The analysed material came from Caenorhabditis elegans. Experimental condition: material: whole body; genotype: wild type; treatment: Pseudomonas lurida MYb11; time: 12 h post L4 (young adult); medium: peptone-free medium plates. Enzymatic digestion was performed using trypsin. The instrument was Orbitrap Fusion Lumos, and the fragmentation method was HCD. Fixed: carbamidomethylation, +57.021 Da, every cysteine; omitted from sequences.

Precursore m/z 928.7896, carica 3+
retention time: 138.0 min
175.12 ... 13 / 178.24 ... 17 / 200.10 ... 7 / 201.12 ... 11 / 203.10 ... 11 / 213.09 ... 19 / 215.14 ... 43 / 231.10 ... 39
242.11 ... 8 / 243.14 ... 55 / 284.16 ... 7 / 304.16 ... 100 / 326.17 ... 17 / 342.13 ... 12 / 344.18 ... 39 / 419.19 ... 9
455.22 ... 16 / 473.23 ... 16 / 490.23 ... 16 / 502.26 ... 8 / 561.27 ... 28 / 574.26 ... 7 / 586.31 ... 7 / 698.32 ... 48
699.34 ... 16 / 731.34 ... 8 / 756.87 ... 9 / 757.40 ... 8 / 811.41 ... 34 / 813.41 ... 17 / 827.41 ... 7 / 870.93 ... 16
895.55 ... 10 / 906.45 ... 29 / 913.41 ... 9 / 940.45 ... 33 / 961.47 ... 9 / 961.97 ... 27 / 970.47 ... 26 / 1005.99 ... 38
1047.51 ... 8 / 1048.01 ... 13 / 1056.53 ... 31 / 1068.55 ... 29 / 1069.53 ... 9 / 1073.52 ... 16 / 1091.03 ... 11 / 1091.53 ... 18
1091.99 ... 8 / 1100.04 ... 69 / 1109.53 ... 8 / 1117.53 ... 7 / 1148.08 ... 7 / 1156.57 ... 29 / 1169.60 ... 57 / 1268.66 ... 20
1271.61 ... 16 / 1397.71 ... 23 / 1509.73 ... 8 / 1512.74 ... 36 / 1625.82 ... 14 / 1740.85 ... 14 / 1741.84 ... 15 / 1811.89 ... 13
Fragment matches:
m/z 304.16: y2
m/z 1100.04: y20(2+)
m/z 1169.60: y10
m/z 243.14: b2
m/z 698.32: y6
m/z 215.14: a2
m/z 231.10: internal ET
m/z 344.18: b3
m/z 1005.99: y18(2+)
m/z 1512.74: y13
m/z 811.41: y7
m/z 940.45: y8
m/z 1056.53: y19(2+)
m/z 906.45: y16(2+)
m/z 1156.57: y21(2+)
m/z 1068.55: y9
m/z 561.27: y5
m/z 961.97: y17-NH3(2+)
m/z 970.47: y17(2+)
m/z 1397.71: y12
m/z 1268.66: y11
m/z 213.09: internal ET-H2O
m/z 1091.53: y20-NH3(2+)
m/z 326.17: b3-H2O
m/z 813.41: y14(2+)
m/z 490.23: y4
m/z 1271.61: y23(2+)
m/z 473.23: b4
m/z 455.22: b4-H2O
m/z 870.93: y15(2+)
m/z 1740.85: y15
m/z 1625.82: y14
m/z 175.12: y1
m/z 1048.01: y19-NH3(2+)
m/z 1811.89: y16
m/z 203.10: internal ET-CO
m/z 201.12: internal LS
m/z 1091.03: y20-H2O(2+)
m/z 961.47: y17-H2O(2+)
m/z 419.19: y3
m/z 756.87: y13(2+)
m/z 1047.51: y19-H2O(2+)
m/z 1148.08: b21(2+)
m/z 200.10: internal AQ
m/z 827.41: b8-H2O
m/z 586.31: b5
Best hit: LETELSTAQADLDEVTKELHAADER
Probability: 99%
Modifications: none | Theoretical neutral mass: 2783.3461 Da | Mass error: +0.3 ppm | Matched intensity: 86% | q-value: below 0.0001 | Neutral mass: 2783.347 Da | Residues whose order the peaks leave open: L1-E2